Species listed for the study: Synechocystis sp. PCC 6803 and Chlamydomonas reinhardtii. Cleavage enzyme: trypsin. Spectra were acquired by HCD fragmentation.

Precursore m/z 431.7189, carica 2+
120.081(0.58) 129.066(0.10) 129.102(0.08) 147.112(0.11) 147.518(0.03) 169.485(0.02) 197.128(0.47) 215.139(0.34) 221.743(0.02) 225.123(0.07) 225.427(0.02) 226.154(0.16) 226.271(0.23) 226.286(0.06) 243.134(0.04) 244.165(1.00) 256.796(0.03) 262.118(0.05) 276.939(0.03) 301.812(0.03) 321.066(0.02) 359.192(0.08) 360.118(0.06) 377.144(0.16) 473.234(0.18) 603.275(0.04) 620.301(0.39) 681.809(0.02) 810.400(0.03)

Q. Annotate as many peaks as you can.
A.
147.112 y1
244.165 y2
359.192 y3
473.234 y4
620.301 y5
243.134 b2
129.102 y1-H2O
226.154 y2-H2O
603.275 y5-NH3
225.123 b2-H2O
215.139 a2
262.118 int(FN)
377.144 int(FND)
120.081 immonium F

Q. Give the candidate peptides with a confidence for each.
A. EIFNDPK (0.99)

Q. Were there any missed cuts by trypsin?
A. There are none.

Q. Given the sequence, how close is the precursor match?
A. Referenced to the computed m/z of 431.7189, the error is 0.0 ppm.

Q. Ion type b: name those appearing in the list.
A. b2.

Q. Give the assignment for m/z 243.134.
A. What appears at m/z 243.134 is b2, namely the first 2 residues (EI), charge 1+.